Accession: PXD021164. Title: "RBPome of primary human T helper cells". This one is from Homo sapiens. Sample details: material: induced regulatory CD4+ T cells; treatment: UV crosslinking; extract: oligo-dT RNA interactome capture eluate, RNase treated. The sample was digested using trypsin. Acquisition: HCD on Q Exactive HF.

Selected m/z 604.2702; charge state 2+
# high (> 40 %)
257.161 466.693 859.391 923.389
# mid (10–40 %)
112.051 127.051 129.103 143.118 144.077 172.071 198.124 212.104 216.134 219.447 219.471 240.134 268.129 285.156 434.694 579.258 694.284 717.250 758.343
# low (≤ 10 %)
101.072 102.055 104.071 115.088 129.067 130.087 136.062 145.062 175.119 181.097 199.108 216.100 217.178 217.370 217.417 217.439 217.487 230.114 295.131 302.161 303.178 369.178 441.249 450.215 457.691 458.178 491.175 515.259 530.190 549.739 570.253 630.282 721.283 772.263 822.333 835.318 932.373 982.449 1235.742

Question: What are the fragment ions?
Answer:
- y1 +R, 175.119
- y2 +Q, 303.178
- y3 +M[Oxidation], 450.215
- y4 +E, 579.258
- y5 +D, 694.284
- y6 +Q, 822.333
- y7 +T, 923.389
- b1 +[Carbamidomethyl]-N, 172.071
- b2 +L, 285.156
- b6, 758.343
- y4-CH4SO, 515.259
- y5-CH4SO, 630.282
- y7-CH4SO, 859.391
- b2-NH3, 268.129
- b3-NH3, 369.178
- a1, 144.077
- a2, 257.161
- imm(Q), 101.072
- imm(E), 102.055

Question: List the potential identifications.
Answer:
  [Carbamidomethyl]-NLTQDEM[Oxidation]QR [fairly confident, 85%]